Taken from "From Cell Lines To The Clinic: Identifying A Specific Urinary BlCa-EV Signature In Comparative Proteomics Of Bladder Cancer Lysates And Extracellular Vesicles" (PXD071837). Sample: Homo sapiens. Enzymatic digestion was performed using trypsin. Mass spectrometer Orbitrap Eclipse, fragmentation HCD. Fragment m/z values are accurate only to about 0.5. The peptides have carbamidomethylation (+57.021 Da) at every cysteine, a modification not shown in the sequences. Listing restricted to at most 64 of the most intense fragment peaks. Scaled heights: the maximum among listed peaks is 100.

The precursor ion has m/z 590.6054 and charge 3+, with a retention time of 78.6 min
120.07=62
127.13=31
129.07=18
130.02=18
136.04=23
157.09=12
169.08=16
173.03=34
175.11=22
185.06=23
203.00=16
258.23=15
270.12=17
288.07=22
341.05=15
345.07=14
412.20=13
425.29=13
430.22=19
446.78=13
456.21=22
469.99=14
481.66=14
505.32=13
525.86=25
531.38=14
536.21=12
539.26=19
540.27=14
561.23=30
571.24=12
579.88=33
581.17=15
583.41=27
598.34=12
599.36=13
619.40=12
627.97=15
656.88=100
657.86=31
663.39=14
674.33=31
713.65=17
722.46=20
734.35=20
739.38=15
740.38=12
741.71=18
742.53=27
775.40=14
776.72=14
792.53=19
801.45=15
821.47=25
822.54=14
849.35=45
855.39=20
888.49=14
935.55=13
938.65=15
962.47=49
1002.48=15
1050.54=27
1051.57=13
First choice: GDDGIFDDNFIEERK
Match confidence: 99%
Modified residues: none
Molecular formula: C76H112N20O29
Theoretical neutral mass: 1768.7904 Da
Explained intensity: 38%
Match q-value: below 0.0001
Protein: Sorting nexin-3 (SNX3, O60493)
Organism: Homo sapiens
Precursor neutral mass: 1768.794 Da
Order not shown by the fragments: G1-D2, R14-K15
Identified fragments: immonium F = 120.07; y1-18 = 129.07; b2 = 173.03; b3 = 288.07; b4 = 345.07; a5 = 430.22; y8^2 = 525.86; y4 = 561.23; y9^2 = 583.41; y10^2 = 656.88; y5 = 674.33; y11^2 = 713.65; b13^2 = 734.35; y6 = 821.47; y6+i = 822.54; y7 = 935.55; y8 = 1050.54; y8+i = 1051.57